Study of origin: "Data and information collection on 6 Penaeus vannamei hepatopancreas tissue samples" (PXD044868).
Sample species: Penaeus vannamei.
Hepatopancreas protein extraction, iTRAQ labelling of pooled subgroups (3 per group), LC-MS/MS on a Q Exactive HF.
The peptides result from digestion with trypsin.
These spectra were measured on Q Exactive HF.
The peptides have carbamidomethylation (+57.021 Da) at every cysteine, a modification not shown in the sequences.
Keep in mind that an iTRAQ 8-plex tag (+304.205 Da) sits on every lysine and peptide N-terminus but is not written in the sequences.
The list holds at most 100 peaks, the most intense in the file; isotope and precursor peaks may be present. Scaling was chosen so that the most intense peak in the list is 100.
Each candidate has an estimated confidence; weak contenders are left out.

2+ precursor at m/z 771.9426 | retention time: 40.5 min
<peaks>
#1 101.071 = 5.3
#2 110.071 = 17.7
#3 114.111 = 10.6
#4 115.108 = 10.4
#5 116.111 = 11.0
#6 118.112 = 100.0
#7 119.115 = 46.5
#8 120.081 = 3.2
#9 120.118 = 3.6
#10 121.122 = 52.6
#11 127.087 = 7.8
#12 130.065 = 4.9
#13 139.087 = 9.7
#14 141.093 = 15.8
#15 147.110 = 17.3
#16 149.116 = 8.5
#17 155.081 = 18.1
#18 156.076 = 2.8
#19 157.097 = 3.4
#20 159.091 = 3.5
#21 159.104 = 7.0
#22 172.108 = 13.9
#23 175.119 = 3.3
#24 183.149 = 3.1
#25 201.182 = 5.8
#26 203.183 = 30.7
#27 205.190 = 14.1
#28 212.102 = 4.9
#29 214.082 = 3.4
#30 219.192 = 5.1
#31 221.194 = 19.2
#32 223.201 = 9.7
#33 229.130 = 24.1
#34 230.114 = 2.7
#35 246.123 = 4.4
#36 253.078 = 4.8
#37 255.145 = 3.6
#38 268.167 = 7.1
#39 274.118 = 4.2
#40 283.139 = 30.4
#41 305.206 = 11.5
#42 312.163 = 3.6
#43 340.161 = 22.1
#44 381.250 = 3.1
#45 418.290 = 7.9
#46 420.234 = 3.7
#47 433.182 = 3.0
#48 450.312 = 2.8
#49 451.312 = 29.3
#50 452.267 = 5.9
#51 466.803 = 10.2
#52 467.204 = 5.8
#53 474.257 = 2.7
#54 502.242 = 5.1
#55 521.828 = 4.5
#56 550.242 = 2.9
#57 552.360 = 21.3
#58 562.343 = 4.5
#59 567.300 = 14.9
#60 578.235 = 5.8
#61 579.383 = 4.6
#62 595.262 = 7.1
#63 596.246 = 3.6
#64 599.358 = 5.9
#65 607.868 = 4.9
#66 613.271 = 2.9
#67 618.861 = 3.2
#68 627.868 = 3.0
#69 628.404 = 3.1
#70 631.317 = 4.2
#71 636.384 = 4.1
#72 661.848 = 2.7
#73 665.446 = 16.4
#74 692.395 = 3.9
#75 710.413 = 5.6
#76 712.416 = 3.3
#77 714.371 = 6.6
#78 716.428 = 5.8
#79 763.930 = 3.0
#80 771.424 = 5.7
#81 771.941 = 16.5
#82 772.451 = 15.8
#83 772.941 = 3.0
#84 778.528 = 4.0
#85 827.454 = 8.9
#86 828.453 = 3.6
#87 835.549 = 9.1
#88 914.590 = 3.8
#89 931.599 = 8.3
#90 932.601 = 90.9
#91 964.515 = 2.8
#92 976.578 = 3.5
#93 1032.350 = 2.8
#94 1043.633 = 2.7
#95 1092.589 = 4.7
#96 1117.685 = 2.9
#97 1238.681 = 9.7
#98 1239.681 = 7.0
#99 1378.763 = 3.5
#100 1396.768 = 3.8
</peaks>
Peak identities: 451.312 -> y1 +K; 579.383 -> y2 +Q; 716.428 -> y3 +H; 976.578 -> y5 +FL; 567.300 -> b2 +FD; 714.371 -> b3 +F; 827.454 -> b4 +L; 964.515 -> b5 +H; 1092.589 -> b6 +Q; 562.343 -> y2-NH3; 771.941 -> parent(2+); 101.071 -> imm. Q; 110.071 -> imm. H; 114.111 -> reporter; 115.108 -> reporter; 116.111 -> reporter; 118.112 -> reporter; 119.115 -> reporter; 120.118 -> reporter; 121.122 -> reporter; 828.453 -> b4+i
Match: FDFLHQK (uncertain, 60%)
Observed mass: 1541.871 Da